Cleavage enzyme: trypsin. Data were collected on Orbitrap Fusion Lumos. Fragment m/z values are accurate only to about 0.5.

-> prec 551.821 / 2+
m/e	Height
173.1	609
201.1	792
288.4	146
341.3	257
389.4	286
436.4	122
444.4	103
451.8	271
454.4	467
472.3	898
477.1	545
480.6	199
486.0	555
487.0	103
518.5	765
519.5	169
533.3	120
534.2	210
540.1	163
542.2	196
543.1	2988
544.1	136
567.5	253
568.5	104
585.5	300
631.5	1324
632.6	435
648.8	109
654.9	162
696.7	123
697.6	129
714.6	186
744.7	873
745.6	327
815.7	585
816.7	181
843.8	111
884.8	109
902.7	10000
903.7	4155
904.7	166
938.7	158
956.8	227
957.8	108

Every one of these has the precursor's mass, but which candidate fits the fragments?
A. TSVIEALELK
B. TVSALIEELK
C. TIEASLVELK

Answer B: TVSALIEELK.

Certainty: very strong, 99%
Peaks accounted for:
a2	173.1
b2	201.1
b4-H2O	341.3
y3	389.4
y8²⁺	451.8
b5-H2O	454.4
b5	472.3
y4	518.5
y4 iso1	519.5
parent-H2O²⁺	543.1
b6-H2O	567.5
b6-H2O iso1	568.5
b6	585.5
y5	631.5
y5 iso1	632.6
y6	744.7
y6 iso1	745.6
y8	902.7
y8 iso1	903.7
b9	956.8
b9 iso1	957.8